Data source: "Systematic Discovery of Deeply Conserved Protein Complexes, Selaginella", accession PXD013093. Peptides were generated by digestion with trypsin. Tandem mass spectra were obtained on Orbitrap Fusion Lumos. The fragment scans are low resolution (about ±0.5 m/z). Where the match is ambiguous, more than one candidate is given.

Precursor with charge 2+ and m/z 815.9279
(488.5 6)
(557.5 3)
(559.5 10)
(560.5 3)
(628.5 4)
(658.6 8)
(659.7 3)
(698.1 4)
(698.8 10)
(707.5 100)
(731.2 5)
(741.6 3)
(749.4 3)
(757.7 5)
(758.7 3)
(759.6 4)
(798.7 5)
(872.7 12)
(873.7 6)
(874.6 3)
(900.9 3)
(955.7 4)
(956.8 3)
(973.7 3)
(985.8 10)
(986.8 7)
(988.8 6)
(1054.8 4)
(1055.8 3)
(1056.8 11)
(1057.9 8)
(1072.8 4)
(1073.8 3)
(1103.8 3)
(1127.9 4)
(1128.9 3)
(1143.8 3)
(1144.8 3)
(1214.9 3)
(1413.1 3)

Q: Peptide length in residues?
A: Number of residues: 16.

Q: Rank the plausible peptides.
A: SMPTSAALDVVANNLK - high, 99%

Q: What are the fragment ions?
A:
488.5,y4
559.5,y5 +A
658.6,y6 +V
757.7,y7 +V
872.7,y8 +D
985.8,y9 +L
1056.8,y10 +A
1127.9,y11 +A
1214.9,y12 +S
1413.1,y14 +PT
759.6,b8
874.6,b9 +D
973.7,b10 +V
1072.8,b11 +V
1143.8,b12 +A
557.5,b6-H2O
628.5,b7-H2O
741.6,b8-H2O
955.7,b10-H2O
1054.8,b11-H2O
560.5,y5 isotope
659.7,y6 isotope
873.7,y8 isotope
986.8,y9 isotope
1057.9,y10 isotope
1128.9,y11 isotope

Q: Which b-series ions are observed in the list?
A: b8, b9, b10, b11 and b12.

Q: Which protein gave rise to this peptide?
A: phosphoglucomutase (alpha-D-glucose-1,6-bisphosphate-dependent) (SELMODRAFT_270074, D8TDK3), residues 348 to 363 (other genes whose proteins hold it: 1).